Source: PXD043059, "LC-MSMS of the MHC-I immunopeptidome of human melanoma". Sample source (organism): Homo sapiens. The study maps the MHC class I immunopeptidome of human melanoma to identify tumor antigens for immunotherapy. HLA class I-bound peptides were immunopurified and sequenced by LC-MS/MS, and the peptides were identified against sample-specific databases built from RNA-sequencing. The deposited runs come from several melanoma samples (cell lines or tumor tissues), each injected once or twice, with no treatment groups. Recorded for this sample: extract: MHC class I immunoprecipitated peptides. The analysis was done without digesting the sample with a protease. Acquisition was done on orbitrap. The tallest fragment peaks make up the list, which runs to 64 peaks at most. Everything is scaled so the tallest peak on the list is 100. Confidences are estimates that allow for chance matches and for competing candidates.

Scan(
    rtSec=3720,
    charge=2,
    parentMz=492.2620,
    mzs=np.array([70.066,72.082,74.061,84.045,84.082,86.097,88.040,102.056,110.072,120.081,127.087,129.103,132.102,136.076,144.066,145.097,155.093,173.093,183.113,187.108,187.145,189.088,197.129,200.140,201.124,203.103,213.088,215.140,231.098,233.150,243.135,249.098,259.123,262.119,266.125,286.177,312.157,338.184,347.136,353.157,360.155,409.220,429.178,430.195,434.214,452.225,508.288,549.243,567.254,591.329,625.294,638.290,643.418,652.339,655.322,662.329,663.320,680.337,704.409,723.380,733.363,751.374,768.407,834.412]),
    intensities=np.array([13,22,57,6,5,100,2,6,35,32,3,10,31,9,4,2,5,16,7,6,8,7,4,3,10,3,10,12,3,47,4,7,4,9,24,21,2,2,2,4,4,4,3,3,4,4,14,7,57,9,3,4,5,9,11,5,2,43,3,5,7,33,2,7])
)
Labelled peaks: 132.102 is y1 +L, 233.150 is y2 +T, 266.125 is b2 +HQ, 353.157 is b3 +S, 452.225 is b4 +V, 567.254 is b5 +D, 680.337 is b6 +I, 751.374 is b7 +A, 215.140 is y2-H2O, 286.177 is y3-H2O, 249.098 is b2-NH3, 434.214 is b4-H2O, 549.243 is b5-H2O, 662.329 is b6-H2O, 733.363 is b7-H2O, 834.412 is b8-H2O, 652.339 is a6, 723.380 is a7, 145.097 is int. AT-CO, 173.093 is int. AT, 187.108 is int. SV, 430.195 is int. QSVD, 72.082 is immonium V, 74.061 is immonium T, 84.045 is immonium Q-NH3, 86.097 is immonium L/I, 88.040 is immonium D, 110.072 is immonium H
Sequences that fit:
1. HQSVDIATL [very strong]
Theoretical neutral mass: 982.5084 Da; Mass error: +1.1 ppm; Explained intensity: 72%; Bonds covered: 7 of 8; Taxon: Homo sapiens